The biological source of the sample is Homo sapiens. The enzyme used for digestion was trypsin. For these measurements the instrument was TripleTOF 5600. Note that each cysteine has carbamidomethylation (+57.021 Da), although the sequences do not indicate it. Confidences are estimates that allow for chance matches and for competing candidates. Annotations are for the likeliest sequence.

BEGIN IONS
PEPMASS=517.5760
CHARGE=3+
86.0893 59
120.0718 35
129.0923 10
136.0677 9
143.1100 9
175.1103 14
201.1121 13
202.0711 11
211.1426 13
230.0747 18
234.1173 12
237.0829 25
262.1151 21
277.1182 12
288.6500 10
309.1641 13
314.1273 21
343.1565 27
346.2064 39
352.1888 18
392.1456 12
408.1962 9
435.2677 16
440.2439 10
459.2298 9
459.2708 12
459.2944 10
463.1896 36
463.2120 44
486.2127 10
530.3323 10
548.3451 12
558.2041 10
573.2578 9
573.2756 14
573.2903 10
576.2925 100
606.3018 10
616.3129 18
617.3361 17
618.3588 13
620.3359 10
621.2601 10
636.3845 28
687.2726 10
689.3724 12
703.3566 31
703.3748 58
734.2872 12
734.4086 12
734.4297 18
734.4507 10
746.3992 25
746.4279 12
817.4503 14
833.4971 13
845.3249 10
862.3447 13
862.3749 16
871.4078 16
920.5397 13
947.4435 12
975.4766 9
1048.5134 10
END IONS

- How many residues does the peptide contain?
  Number of residues: 13.

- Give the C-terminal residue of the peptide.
  Arginine [R].

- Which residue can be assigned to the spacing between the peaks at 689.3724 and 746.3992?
  Difference 57.0268, in line with glycine (G) (residue mass 57.0215).

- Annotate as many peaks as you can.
  463.2120 [y3]; 576.2925 [y4]; 288.6500 [y4++]; 689.3724 [y5]; 746.3992 [y6]; 817.4503 [y7]; 230.0747 [b2]; 343.1565 [b3]; 734.2872 [b6]; 862.3447 [b8]; 845.3249 [b8-NH3]; 392.1456 [internal FED]

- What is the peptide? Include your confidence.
  NDIFEDAGILCQR (prob. 99%)

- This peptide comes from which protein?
  Exocyst complex component 5 (EXOC5, O00471), residues 244 to 256.

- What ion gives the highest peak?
  Ion y4 is the peak at m/z 576.2925: the last 4 residues (LCQR), charge 1+.

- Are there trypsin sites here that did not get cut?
  Zero missed sites.

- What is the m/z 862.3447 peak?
  For m/z 862.3447, the assignment is b8: the first 8 residues (NDIFEDAG), charge 1+.